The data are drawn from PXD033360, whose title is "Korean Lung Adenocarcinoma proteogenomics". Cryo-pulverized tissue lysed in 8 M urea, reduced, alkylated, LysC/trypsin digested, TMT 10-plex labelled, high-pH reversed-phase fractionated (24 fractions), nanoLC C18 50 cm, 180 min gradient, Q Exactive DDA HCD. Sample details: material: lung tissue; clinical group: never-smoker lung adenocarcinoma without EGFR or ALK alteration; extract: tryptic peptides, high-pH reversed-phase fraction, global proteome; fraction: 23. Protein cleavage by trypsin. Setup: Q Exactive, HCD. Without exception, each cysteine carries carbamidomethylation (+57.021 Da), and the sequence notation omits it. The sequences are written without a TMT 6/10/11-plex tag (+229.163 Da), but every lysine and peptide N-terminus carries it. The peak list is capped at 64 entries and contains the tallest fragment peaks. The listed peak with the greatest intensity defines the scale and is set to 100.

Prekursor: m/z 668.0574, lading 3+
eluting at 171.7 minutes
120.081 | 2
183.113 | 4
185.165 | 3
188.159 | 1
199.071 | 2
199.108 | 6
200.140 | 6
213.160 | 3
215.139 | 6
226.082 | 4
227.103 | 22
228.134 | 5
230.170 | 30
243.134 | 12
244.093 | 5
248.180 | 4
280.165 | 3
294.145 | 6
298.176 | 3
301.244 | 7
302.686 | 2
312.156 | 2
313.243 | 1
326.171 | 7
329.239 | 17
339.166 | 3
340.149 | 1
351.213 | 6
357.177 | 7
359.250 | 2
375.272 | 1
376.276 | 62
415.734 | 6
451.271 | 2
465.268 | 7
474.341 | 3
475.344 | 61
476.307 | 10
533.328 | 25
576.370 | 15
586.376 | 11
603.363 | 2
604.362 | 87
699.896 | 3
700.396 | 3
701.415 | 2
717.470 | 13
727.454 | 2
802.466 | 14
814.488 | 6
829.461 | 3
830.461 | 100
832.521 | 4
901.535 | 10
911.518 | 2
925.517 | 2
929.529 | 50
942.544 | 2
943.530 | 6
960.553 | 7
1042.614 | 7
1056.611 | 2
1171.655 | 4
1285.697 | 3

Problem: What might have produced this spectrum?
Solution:
  VFGAPEVLENLEVK	99%

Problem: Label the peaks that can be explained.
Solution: imm. F 120.08 | internal-VL-CO 185.17 | internal-PE-CO 199.11 | internal-NL-CO 200.14 | internal-VL 213.16 | internal-LE-CO 215.14 | internal-EN-H2O 226.08 | internal-PE 227.10 | internal-NL 228.13 | whole tag 230.17 | internal-LE 243.13 | internal-EN 244.09 | a1 301.24 | internal-PEV 326.17 | b1 329.24 | internal-LEN-H2O 339.17 | internal-LEN 357.18 | y1-NH3 359.25 | y1 376.28 | y2 475.34 | b2 476.31 | b3 533.33 | a4 576.37 | y3-H2O 586.38 | b4 604.36 | b5 701.42 | y4 717.47 | a6 802.47 | y5-NH3 814.49 | b6 830.46 | a7 901.54 | b7-H2O 911.52 | b7 929.53 | y6-H2O 942.54 | y6-NH3 943.53 | y6 960.55 | b8 1042.61 | y7-NH3 1056.61 | b9 1171.66 | b10 1285.70

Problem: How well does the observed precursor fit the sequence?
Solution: Theoretical m/z = 668.0590, thus error = -2.4 ppm.

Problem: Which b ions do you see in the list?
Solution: b1, b2, b3, b4, b5, b6, b7, b8, b9 and b10.